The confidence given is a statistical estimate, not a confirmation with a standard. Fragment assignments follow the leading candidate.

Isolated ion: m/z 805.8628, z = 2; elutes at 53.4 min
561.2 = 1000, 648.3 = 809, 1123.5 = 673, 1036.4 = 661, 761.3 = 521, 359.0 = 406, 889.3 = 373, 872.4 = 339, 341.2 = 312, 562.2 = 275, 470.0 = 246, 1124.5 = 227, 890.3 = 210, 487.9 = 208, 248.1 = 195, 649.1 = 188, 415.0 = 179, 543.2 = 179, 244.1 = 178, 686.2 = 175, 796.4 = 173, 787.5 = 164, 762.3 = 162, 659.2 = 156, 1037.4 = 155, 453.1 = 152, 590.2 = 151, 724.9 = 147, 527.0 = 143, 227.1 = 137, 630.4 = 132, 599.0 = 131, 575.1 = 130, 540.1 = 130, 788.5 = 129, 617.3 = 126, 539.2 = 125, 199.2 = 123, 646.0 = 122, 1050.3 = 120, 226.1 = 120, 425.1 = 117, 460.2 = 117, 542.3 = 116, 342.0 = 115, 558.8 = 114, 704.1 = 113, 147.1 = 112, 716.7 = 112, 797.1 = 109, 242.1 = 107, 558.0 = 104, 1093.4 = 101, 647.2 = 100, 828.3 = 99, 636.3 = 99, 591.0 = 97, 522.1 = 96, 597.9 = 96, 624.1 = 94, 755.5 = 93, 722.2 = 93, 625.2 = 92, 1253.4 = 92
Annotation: 147.1 [y1+ +K] | 248.1 [y2+ +T] | 561.2 [y5+ +PSE] | 648.3 [y6+ +S] | 761.3 [y7+ +L] | 889.3 [y8+ +Q] | 1036.4 [y9+ +F] | 1123.5 [y10+ +S] | 359.0 [b3+ +EDN] | 575.1 [b5+ +ES] | 722.2 [b6+ +F] | 1050.3 [b9+ +QLS] | 543.2 [y5-H2O+] | 872.4 [y8-NH3+] | 227.1 [b2-H2O+] | 341.2 [b3-H2O+] | 470.0 [b4-H2O+] | 558.0 [b5-NH3+] | 704.1 [b6-H2O+] | 562.2 [y5+ 13C] | 649.1 [y6+ 13C] | 762.3 [y7+ 13C] | 890.3 [y8+ 13C] | 1037.4 [y9+ 13C] | 1124.5 [y10+ 13C]
Leading candidate: EDNESFQLSPSETK
Reliability: confident
Modified residues: none; Molecular formula: C67H103N17O29; Calculated mass: 1609.7108 Da; Error: +0.2 ppm; Matched intensity: 61%; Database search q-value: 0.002; From protein: Copper amine oxidase domain protein (HMPREF0389_01545, D6GTV6); Taxon: Filifactor alocis; Measured neutral mass: 1609.711 Da; Residues whose order the peaks leave open: E1-N3, P10-E12

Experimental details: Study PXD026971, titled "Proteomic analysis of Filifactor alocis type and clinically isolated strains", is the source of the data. Sample species: Filifactor alocis. Cleaved with trypsin. Fragmentation: HCD; instrument: Orbitrap Fusion. Fragment masses are of low resolution, good to about 0.5 m/z.